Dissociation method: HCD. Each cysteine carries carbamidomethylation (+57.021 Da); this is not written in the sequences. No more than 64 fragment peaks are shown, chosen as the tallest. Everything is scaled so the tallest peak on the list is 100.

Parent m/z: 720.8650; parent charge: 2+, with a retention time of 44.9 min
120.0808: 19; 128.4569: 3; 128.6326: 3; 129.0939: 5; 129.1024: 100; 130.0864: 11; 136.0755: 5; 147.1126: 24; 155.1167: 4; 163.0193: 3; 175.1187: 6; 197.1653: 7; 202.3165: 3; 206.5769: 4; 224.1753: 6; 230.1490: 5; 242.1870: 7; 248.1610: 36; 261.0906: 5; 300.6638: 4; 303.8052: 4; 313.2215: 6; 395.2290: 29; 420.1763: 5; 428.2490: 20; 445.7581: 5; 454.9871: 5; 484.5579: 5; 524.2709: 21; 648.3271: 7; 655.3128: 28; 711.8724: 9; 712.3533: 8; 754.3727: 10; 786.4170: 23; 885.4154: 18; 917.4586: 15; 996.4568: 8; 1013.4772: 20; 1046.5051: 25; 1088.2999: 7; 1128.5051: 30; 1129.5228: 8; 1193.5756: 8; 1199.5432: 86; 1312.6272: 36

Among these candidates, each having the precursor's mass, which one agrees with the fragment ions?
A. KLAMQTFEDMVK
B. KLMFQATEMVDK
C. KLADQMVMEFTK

Answer: C

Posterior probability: 0.99
What each peak is:
y1	147.1126
y2	248.1610
y3	395.2290
y4	524.2709
y5	655.3128
y6	754.3727
y7	885.4154
y8	1013.4772
y9	1128.5051
y10	1199.5432
y11	1312.6272
b2	242.1870
b3	313.2215
b4	428.2490
b7	786.4170
b8	917.4586
b9	1046.5051
b10	1193.5756
y1-H2O	129.1024
y1-NH3	130.0864
y2-H2O	230.1490
y8-NH3	996.4568
b2-H2O	224.1753
p-NH3++	712.3533
internal-ME	261.0906
imm(F)	120.0808